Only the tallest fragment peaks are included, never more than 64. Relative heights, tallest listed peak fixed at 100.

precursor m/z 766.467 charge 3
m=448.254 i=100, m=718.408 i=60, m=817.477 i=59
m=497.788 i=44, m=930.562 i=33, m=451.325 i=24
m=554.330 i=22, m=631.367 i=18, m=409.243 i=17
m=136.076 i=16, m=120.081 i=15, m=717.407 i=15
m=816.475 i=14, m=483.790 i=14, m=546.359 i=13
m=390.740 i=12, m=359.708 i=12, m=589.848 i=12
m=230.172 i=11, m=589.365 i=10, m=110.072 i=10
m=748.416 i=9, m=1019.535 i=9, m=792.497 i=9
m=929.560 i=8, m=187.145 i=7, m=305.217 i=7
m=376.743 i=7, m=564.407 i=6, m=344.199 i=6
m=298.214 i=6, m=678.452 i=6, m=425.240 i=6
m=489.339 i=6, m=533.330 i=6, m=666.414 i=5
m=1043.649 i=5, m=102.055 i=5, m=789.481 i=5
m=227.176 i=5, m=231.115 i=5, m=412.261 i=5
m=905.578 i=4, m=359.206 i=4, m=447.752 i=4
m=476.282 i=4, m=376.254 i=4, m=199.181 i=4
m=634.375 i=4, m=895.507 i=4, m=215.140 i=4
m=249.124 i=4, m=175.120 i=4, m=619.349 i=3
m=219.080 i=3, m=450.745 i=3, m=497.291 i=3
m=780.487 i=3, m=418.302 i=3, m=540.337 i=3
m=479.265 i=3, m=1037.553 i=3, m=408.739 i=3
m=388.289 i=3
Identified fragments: y1+ +K(+304.21) at 451.325, y2+ +L at 564.407, y3+ +N at 678.452, y4+ +N at 792.497, y5+ +L at 905.578, b1+ +(+304.21)-A at 376.254, b2+ +I at 489.339, b3+ +G at 546.359, b5++ +PH at 390.740, b6+ +D at 895.507, b6++ at 448.254, b7++ +V at 497.788, b8++ +L at 554.330, b9++ +A at 589.848, b10-H2O++ at 631.367, imm(H) at 110.072, cleaved tag at 305.217
Putative IDs:
1. (+304.21)-AIGPHDVLATLLNNLK(+304.21) | 0.99
PTMs: a TMTpro tag on the N-terminus and a TMTpro tag on K16; Monoisotopic mass: 2296.3764 Da; Explained intensity: 41%; Backbone bonds with an ion: 13 of 15; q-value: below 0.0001; Precursor neutral mass: 2296.379 Da

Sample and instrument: Origin (species): Mus musculus. Sample conditions: material: medial prefrontal cortex. The enzyme used for digestion was trypsin. Instrument: Orbitrap Fusion Lumos.